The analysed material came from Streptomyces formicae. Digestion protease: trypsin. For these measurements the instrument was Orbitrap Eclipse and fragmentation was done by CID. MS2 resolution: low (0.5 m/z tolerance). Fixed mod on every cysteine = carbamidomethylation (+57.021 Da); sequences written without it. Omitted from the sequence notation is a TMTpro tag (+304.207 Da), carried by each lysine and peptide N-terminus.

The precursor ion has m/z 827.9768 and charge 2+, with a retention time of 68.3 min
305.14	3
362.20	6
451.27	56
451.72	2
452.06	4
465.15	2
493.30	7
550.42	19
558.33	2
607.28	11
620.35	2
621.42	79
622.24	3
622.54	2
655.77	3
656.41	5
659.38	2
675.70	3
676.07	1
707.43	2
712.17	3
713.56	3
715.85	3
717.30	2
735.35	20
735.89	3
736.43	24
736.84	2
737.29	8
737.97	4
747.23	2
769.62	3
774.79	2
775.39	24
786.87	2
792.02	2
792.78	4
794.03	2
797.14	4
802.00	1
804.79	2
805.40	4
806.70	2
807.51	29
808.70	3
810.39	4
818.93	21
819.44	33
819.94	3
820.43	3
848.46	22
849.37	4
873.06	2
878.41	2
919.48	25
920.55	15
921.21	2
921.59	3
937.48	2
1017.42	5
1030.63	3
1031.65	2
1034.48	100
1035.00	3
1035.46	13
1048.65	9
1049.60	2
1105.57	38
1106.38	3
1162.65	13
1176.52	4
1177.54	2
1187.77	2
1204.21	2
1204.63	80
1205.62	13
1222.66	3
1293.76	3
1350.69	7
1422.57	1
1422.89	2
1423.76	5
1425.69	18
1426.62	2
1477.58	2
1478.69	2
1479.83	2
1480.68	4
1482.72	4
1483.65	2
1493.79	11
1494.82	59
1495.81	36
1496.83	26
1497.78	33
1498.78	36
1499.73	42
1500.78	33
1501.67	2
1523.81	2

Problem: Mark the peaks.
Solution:
362.20: b1
451.27: y1
493.30: b2
550.42: y2
607.28: b3
621.42: y3
622.24: y3 M+1
717.30: b4-H2O
735.35: b4
736.43: y4
807.51: y5
808.70: y5 M+1
819.44: parent-H2O 2+
848.46: b5
849.37: b5 M+1
919.48: b6
920.55: y6
1017.42: b7-NH3
1030.63: y7-H2O
1034.48: b7
1048.65: y7
1049.60: y7 M+1
1105.57: b8
1106.38: b8 M+1
1162.65: y8
1204.63: b9
1205.62: b9 M+1
1293.76: y9

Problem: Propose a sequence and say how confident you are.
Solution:
  GMNQLADAVK - secure, 99%